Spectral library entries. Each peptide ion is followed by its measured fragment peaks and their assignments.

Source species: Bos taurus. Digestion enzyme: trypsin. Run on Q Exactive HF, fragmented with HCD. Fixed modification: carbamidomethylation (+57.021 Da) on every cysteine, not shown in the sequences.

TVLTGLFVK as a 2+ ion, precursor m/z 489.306
110.071[3]; 120.081[13] <F immonium>; 129.101[6] <y1-H2O>; 130.085[4] <y1-NH3>; 136.074[7]; 147.113[10] <y1>; 158.092[3]; 169.133[4]; 173.128[100] <a2>; 175.119[14]
183.112[2] <b2-H2O>; 185.164[2]; 187.143[3]; 197.129[3]; 199.181[16]; 200.140[3]; 201.123[32] <b2>; 219.151[2]; 227.176[6]; 227.504[5]
228.134[2]; 229.120[2]; 233.165[3] <int. LF-CO>; 244.165[11]; 246.154[3]; 246.183[7] <y2>; 249.127[2]; 249.161[6]; 254.150[4] <int. LTG-H2O>; 261.160[3] <int. LF>
271.177[3]; 272.158[9] <int. LTG>; 277.153[3]; 288.202[4]; 289.203[7]; 318.181[3] <int. GLF>; 393.246[7] <y3>; 400.984[19]; 401.981[5]; 418.992[9]
419.228[7] <int. TGLF>; 471.252[2]; 474.279[3]; 492.292[4]; 504.314[3]; 506.326[2] <y4>; 510.233[3]; 518.294[5]; 530.301[6]; 532.312[3]
563.351[7] <y5>; 579.320[12]; 606.319[6]; 631.372[3]; 664.400[15] <y6>; 684.389[2]; 701.413[7]; 710.362[4]; 735.368[3]; 753.393[18]
759.470[3] <y7-H2O>; 777.485[32] <y7>; 864.474[4]; 866.476[5]
Certainty: almost certain